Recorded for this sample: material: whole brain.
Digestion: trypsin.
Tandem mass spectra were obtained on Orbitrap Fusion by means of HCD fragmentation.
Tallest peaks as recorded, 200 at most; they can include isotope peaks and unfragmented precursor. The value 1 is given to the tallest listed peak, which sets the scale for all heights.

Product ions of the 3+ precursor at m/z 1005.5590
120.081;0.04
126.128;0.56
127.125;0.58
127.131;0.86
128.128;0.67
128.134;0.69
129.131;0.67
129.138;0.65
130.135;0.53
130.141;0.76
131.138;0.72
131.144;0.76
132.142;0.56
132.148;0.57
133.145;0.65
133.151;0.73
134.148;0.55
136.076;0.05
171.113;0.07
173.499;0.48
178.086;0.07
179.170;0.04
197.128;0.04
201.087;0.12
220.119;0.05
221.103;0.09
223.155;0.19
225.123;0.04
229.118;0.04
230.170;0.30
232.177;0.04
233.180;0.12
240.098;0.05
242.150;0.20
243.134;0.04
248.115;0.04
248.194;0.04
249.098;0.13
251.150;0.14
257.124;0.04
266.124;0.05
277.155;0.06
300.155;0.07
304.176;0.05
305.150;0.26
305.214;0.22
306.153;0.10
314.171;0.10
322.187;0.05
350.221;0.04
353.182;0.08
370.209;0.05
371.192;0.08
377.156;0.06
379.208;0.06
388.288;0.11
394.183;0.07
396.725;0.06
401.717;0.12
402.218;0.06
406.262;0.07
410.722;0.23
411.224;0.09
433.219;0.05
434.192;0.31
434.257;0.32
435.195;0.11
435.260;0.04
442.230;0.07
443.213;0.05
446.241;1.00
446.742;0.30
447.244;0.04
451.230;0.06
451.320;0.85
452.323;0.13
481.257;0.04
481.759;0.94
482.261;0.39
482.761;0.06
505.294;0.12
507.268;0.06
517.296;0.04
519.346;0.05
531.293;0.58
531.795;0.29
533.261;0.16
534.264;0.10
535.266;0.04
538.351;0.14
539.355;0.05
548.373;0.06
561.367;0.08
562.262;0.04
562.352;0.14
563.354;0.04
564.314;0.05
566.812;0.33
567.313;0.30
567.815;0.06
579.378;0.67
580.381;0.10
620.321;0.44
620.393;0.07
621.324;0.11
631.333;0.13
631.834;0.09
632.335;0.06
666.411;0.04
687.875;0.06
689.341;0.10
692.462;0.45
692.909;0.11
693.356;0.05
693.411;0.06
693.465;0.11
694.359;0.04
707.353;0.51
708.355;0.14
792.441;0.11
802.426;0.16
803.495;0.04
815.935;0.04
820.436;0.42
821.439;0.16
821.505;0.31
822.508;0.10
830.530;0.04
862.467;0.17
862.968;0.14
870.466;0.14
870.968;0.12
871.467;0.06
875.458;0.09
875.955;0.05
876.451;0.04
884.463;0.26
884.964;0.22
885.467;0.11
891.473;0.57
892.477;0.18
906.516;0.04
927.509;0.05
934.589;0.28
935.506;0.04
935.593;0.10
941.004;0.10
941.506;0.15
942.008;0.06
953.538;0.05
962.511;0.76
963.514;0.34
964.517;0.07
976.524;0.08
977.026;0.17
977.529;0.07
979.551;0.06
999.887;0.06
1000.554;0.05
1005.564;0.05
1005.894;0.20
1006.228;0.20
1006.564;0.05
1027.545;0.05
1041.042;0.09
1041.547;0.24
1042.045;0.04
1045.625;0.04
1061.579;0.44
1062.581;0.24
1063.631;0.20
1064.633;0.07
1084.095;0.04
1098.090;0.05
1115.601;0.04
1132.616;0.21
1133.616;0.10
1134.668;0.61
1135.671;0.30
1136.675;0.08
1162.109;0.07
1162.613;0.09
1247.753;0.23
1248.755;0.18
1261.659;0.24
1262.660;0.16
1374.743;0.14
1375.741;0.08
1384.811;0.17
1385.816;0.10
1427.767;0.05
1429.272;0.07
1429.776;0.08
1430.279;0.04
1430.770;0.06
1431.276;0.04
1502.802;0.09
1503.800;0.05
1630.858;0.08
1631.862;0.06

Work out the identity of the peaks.
y1 +K[TMTpro] (451.320), y2 +Q (579.378), y3 +I (692.462), y4 +E (821.505), y5 +L (934.589), y6 +E (1063.631), y7 +A (1134.668), y8 +I (1247.753), y9 +H (1384.811), y9²⁺ (692.909), b1 +[TMTpro]-E (434.257), b2 +A (505.294), b3 +D (620.321), b4 +S (707.353), b5 +I (820.436), b6 +A (891.473), b7 +A (962.511), b8 +V (1061.579), b9 +A (1132.616), b10 +E (1261.659), b11 +L (1374.743), b12 +Q (1502.802), b13 +Q (1630.858), b14²⁺ +H (884.463), b15²⁺ +I (941.004), b16²⁺ +A (976.524), b17²⁺ +E (1041.042), b19²⁺ +LE (1162.109), y2-H2O (561.367), y2-NH3 (562.352), y4-H2O (803.495), y6-H2O (1045.625), b4-H2O (689.341), b5-H2O (802.426), b14-H2O²⁺ (875.458), a1 (406.262), a5 (792.441), precursor-NH3³⁺ (999.887), precursor³⁺ (1005.564), int(AV) (171.113), int(AE) (201.087), int(HI-CO) (223.155), int(EL-H2O) (225.123), int(LQ) (242.150), int(EL) (243.134), int(HI) (251.150), int(QQ) (257.124), int(QH) (266.124), int(VAE) (300.155), int(AEL) (314.171), int(HIA) (322.187), int(ELQ-H2O) (353.182), int(LQQ) (370.209), int(ELQ) (371.192), int(QHI) (379.208), int(QQH) (394.183), int(AELQ) (442.230), int(AELE) (443.213), int(HIAE) (451.230), int(LQQH) (507.268), tag ion (305.214), reporter ion (126.128), reporter ion (127.125), reporter ion (127.131), reporter ion (128.128), reporter ion (128.134), reporter ion (129.131), reporter ion (129.138), reporter ion (130.135), reporter ion (130.141), reporter ion (131.138), reporter ion (131.144), reporter ion (132.142), reporter ion (132.148), reporter ion (133.145), reporter ion (133.151), reporter ion (134.148), b1 isotope (435.260), y1 isotope (452.323), y2-NH3 isotope (563.354), y2 isotope (580.381), b3 isotope (621.324), y9²⁺ isotope (693.411), b4 isotope (708.355), b5 isotope (821.439), y4 isotope (822.508), b14-H2O²⁺ isotope (875.955), b14-H2O²⁺ 2nd isotope (876.451), b14²⁺ isotope (884.964), b14²⁺ 2nd isotope (885.467), b6 isotope (892.477), y5 isotope (935.593), b15²⁺ isotope (941.506), b15²⁺ 2nd isotope (942.008), b7 isotope (963.514), b7 2nd isotope (964.517), b16²⁺ isotope (977.026), b16²⁺ 2nd isotope (977.529), b8 isotope (1062.581), y6 isotope (1064.633), b9 isotope (1133.616), y7 isotope (1135.671), y7 2nd isotope (1136.675), b19²⁺ isotope (1162.613), y8 isotope (1248.755), b10 isotope (1262.660), b11 isotope (1375.741), y9 isotope (1385.816), b12 isotope (1503.800), b13 isotope (1631.862)

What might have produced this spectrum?
#1 [TMTpro]-EADSIAAVAELQQHIAELEIQK[TMTpro] - 99%